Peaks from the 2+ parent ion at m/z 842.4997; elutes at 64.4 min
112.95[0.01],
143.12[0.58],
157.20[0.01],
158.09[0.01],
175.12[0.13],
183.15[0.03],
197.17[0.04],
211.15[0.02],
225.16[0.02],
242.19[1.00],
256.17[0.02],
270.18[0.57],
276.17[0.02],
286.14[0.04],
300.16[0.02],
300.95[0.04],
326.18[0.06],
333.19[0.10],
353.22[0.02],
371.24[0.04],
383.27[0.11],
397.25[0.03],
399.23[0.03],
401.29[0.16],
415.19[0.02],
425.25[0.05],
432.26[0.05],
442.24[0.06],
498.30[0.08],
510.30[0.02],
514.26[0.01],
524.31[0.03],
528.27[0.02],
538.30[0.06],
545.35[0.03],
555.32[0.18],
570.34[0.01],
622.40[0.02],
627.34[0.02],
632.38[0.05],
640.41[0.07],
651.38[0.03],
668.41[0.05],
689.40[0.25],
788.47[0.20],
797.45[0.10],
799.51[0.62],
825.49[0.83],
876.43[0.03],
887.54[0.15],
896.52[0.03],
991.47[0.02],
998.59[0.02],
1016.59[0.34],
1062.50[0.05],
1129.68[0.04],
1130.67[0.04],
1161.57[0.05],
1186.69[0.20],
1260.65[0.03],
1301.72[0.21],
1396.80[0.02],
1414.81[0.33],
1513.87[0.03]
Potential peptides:
1) (+57.02)-LVLDGIEVVGSLVGTR [0.80]
Measured neutral mass: 1682.985 Da
What each peak is:
143.12 → a1
158.09 → y1-NH3
175.12 → y1
242.19 → a2
256.17 → internal-VVG
270.18 → b2
276.17 → y2
286.14 → internal-LDG
300.16 → internal-GIE
333.19 → y3
371.24 → internal-LVGT
383.27 → b3
399.23 → internal-LDGI
415.19 → internal-DGIE
432.26 → y4
498.30 → b4
545.35 → y5
555.32 → b5
632.38 → y6
640.41 → a6
668.41 → b6
689.40 → y7
788.47 → y8
797.45 → b7
887.54 → y9
896.52 → b8
1016.59 → y10
1129.68 → y11
1186.69 → y12
1301.72 → y13
1396.80 → y14-H2O
1414.81 → y14
1513.87 → y15

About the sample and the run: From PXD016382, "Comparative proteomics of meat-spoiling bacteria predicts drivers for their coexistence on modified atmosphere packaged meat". Recorded for this sample: material: bacterial cells; medium: meat simulation medium; time: exponential growth phase. Peptides were generated by digestion with trypsin. Mass spectrometer: Q Exactive HF-X. Fragmentation method: HCD.